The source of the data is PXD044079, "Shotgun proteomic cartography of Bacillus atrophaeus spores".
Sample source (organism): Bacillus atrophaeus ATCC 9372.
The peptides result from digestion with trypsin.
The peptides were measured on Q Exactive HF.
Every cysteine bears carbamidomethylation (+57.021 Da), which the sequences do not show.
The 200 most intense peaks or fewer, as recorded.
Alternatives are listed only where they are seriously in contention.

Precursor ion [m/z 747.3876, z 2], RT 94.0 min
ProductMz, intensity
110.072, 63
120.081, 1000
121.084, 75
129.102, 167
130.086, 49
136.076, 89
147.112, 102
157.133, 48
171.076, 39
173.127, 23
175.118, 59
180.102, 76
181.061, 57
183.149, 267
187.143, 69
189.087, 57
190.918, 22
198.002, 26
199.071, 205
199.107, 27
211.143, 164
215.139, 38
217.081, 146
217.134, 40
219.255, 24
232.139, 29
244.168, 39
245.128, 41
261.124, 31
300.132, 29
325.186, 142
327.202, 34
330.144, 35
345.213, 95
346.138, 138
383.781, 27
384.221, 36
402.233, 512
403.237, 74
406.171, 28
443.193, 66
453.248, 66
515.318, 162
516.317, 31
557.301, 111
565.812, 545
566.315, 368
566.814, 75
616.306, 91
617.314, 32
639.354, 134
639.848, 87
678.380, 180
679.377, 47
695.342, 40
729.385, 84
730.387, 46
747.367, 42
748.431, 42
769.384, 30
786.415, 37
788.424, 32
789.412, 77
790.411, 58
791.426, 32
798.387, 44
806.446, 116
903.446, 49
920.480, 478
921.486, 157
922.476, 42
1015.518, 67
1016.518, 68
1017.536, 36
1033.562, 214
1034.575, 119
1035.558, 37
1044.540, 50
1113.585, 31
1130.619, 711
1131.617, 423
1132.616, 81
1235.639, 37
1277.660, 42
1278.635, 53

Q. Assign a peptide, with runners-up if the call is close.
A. {"ESFPLNQYIGPTK": 0.99}

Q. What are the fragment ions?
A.
m/z 120.081: F immonium
m/z 121.084: F immonium iso1
m/z 129.102: y1-H2O
m/z 130.086: y1-NH3
m/z 136.076: Y immonium
m/z 147.112: y1
m/z 183.149: PL-CO internal
m/z 189.087: a2
m/z 199.071: b2-H2O
m/z 199.107: PT internal
m/z 211.143: PL internal
m/z 217.081: b2
m/z 217.134: FP-CO internal
m/z 245.128: FP internal
m/z 325.186: PLN internal
m/z 327.202: y3-H2O
m/z 345.213: y3
m/z 346.138: b3-H2O
m/z 384.221: y4-H2O
m/z 402.233: y4
m/z 403.237: y4 iso1
m/z 406.171: NQY internal
m/z 443.193: b4-H2O
m/z 453.248: PLNQ internal
m/z 515.318: y5
m/z 516.317: y5 iso1
m/z 557.301: y10-NH3++
m/z 565.812: y10++
m/z 566.315: y10++ iso1
m/z 566.814: y10++ iso2
m/z 616.306: PLNQY internal
m/z 617.314: PLNQY internal iso1
m/z 678.380: y6
m/z 679.377: y6 iso1
m/z 788.424: y7-H2O
m/z 789.412: y7-NH3
m/z 790.411: y7-NH3 iso1
m/z 806.446: y7
m/z 903.446: y8-NH3
m/z 920.480: y8
m/z 921.486: y8 iso1
m/z 1033.562: y9
m/z 1113.585: y10-NH3
m/z 1130.619: y10
m/z 1131.617: y10 iso1
m/z 1132.616: y10 iso2

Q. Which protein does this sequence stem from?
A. pyridoxal kinase (BATR1942_16900, A0ABM5M2L7), residues 249 to 261.

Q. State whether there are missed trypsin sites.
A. No.

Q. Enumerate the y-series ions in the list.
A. y1, y3, y4, y5, y6, y7, y8, y9 and y10.

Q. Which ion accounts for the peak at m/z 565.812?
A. For m/z 565.812, the assignment is y10++: the last 10 residues (PLNQYIGPTK), charge 2+.